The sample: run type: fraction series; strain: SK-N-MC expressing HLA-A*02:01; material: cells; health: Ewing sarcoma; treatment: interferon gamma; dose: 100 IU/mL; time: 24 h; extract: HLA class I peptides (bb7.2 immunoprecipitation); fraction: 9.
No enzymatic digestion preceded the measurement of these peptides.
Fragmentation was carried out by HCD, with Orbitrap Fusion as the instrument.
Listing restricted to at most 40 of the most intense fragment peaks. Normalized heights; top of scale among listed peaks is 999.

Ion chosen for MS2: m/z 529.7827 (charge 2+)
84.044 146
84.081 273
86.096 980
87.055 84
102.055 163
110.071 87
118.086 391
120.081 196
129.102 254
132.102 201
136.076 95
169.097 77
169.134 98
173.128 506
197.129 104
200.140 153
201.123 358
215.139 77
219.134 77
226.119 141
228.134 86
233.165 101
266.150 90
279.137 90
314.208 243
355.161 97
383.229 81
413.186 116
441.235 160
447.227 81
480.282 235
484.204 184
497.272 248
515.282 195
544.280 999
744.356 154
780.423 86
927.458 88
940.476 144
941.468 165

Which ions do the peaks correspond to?
- y1 +I, 132.102
- y2 +M[Oxidation], 279.137
- y4 +PA, 447.227
- y5 +P, 544.280
- b2 +SL, 201.123
- b3 +I, 314.208
- b5 +SN, 515.282
- b8 +PPA, 780.423
- b9 +M[Oxidation], 927.458
- y2-CH4SO, 215.139
- y5-CH4SO, 480.282
- b4-H2O, 383.229
- b5-H2O, 497.272
- a2, 173.128
- int(PA), 169.097
- int(PPA), 266.150
- int(PPAM[Oxidation]), 413.186
- immonium L/I, 86.096
- immonium N, 87.055

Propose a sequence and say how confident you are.
SLISNPPAM[Oxidation]I
Posterior probability: 0.99
Alternative assignments: nothing close

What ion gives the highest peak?
m/z 544.280 is identified as y5, representing the last 5 residues (PPAMI), charge 1+.

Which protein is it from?
Nck-associated protein 1-like (NCKAP1L, P55160), residues 229 to 238.

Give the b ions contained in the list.
b2, b3, b5, b8 and b9.